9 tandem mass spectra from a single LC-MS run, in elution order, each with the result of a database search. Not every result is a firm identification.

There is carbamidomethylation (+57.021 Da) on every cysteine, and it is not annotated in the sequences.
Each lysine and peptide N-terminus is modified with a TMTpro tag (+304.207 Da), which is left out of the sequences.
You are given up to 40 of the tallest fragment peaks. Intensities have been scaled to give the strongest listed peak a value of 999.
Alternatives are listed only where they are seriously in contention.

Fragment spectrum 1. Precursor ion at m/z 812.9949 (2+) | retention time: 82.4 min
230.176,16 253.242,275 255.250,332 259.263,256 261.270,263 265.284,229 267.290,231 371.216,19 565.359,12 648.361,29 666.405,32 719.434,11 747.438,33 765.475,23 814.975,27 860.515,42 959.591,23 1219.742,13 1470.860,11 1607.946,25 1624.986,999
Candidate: TGANVIVTGGK
Match confidence: 90%
PTMs: only the fixed ones
Stretches of unproven order: G2-N4, G9-K11
Ion assignments: 565.359: y3; 666.405: y4; 765.475: y5; 1219.742: y10; 648.361: b4; 747.438: b5; 860.515: b6; 959.591: b7; 719.434: a5; 1624.986: p

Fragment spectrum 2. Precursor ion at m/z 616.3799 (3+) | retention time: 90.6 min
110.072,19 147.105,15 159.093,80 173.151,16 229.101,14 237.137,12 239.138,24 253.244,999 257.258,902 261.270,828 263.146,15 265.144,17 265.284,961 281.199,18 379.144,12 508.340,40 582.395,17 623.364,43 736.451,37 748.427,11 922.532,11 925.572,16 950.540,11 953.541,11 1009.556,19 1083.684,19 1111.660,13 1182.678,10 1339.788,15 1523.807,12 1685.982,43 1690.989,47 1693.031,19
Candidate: KTSWLDGK
Match confidence: 90%
PTMs: only the fixed ones
Protein match: Peptidyl-prolyl cis-trans isomerase (Ppib, G3H533)
Stretches of unproven order: K1-T2, G7-K8
Ion assignments: 508.340: y2; 623.364: y3; 736.451: y4; 922.532: y5; 1009.556: y6; 1111.660: b4; 1339.788: b6; 1083.684: a4; 159.093: W immonium

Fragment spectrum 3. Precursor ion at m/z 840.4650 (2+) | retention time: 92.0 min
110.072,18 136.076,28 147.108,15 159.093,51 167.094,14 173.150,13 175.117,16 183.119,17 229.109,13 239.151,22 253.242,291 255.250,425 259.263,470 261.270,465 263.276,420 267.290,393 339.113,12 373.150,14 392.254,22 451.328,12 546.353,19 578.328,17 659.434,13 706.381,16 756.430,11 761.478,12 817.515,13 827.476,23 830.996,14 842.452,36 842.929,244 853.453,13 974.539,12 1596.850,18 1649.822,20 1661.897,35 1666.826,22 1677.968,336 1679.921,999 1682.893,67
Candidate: SWQFSSTTK
Match confidence: 60%
Ion assignments: 451.328: y1; 827.476: y5; 974.539: y6; 392.254: b1; 578.328: b2; 706.381: b3; 853.453: b4; 1679.921: p; 159.093: W immonium

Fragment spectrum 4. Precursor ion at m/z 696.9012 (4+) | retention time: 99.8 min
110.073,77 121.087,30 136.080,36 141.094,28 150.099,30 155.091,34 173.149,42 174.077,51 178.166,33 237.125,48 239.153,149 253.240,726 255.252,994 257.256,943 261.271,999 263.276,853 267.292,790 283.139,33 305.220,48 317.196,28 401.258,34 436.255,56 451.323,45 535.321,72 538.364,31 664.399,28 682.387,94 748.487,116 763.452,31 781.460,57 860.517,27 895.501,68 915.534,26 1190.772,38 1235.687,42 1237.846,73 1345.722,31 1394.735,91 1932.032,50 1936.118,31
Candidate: MVFVGGINCHQGKPISK
Match confidence: 90%
PTMs: only the fixed ones
Protein match: UDP-glucuronosyltransferase (LOC100755423, G3IET7)
Stretches of unproven order: I7-K13, P14-S16
Ion assignments: 451.323: y1; 748.487: y4; 436.255: b1; 535.321: b2; 682.387: b3; 781.460: b4; 895.501: b6; 763.452: b4-H2O; 110.073: H immonium

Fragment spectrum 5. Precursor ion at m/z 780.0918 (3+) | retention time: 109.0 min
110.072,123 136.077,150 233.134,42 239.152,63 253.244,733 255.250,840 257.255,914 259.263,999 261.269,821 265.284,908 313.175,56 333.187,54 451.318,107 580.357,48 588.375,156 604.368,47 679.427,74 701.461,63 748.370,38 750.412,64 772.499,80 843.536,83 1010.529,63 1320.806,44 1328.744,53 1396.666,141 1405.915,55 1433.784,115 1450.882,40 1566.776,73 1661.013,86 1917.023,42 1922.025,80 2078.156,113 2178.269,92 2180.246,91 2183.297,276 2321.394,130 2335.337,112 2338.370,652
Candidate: PYPSFNPSSDVAALHK
Match confidence: 90%
PTMs: only the fixed ones
Stretches of unproven order: P1-N6, P7-D10
Ion assignments: 451.318: y1; 588.375: y2; 701.461: y3; 772.499: y4; 843.536: y5; 1328.744: y10; 1010.529: b6; 1396.666: b10; 1566.776: b12; 110.072: H immonium; 136.077: Y immonium

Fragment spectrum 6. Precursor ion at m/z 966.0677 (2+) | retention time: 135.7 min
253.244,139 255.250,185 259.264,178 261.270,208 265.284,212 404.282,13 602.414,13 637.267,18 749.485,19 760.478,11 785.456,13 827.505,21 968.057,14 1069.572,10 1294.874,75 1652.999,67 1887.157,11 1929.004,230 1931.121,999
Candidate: VVVFIKPTCPY
Match confidence: 90%
PTMs: only the fixed ones
Protein match: Glutaredoxin-1 (Glrx, G3H756)
Stretches of unproven order: P7-C9, P10-Y11
Ion assignments: 637.267: y5; 1069.572: y6; 404.282: b1; 602.414: b3; 749.485: b4; 1294.874: b6; 1652.999: b9; 1931.121: p

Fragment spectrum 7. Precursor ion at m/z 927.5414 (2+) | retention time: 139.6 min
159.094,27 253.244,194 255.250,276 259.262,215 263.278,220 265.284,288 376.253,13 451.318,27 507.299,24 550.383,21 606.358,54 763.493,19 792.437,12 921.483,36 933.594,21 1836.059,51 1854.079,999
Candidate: AMVWEGLNVVK
Match confidence: 90%
PTMs: only the fixed ones
Stretches of unproven order: G6-L7, N8-V9
Ion assignments: 451.318: y1; 550.383: y2; 763.493: y4; 933.594: y6; 376.253: b1; 507.299: b2; 606.358: b3; 792.437: b4; 921.483: b5; 1854.079: p; 159.094: W immonium

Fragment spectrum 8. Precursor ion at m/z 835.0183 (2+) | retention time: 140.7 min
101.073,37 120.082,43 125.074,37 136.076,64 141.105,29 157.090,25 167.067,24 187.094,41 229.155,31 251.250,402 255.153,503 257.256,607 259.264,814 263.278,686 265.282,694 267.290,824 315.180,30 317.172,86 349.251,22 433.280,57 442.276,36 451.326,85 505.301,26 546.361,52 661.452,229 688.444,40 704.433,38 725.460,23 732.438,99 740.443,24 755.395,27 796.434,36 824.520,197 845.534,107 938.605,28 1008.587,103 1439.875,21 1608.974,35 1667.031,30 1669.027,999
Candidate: QLWIYPIK
Match confidence: 75%
Ion assignments: 451.326: y1; 661.452: y3; 824.520: y4; 433.280: b1; 546.361: b2; 732.438: b3; 845.534: b4; 1008.587: b5; 704.433: a3; 101.073: Q immonium; 136.076: Y immonium

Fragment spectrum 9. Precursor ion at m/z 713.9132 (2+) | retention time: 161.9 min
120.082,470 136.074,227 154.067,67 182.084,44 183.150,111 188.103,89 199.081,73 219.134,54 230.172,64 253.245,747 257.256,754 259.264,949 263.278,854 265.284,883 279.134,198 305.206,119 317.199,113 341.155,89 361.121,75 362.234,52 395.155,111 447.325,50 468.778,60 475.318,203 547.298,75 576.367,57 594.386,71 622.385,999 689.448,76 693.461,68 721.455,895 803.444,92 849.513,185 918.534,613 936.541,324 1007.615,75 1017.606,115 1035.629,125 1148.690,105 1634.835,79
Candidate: GIFVQSVLPY
Match confidence: 99%
PTMs: only the fixed ones
Protein match: Very-long-chain 3-oxoacyl-CoA reductase (Hsd17b12, G3HWX8)
Stretches of unproven order: none
Ion assignments: 182.084: y1; 279.134: y2; 362.234: b1; 475.318: b2; 622.385: b3; 721.455: b4; 849.513: b5; 936.541: b6; 1035.629: b7; 1148.690: b8; 918.534: b6-H2O; 1017.606: b7-H2O; 447.325: a2; 594.386: a3; 693.461: a4; 1007.615: a7; 120.082: F immonium; 136.074: Y immonium

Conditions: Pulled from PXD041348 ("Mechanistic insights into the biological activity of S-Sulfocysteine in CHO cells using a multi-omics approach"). Taxonomy: Cricetulus griseus. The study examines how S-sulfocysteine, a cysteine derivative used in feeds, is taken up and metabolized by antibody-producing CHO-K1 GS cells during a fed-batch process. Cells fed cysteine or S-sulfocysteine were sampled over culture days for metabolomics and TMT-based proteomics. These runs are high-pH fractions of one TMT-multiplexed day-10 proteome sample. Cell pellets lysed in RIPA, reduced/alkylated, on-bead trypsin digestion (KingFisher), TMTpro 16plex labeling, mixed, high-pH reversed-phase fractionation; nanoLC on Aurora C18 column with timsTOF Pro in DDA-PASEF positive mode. Enzymatic digestion was performed using trypsin. The spectra were recorded on timsTOF Pro.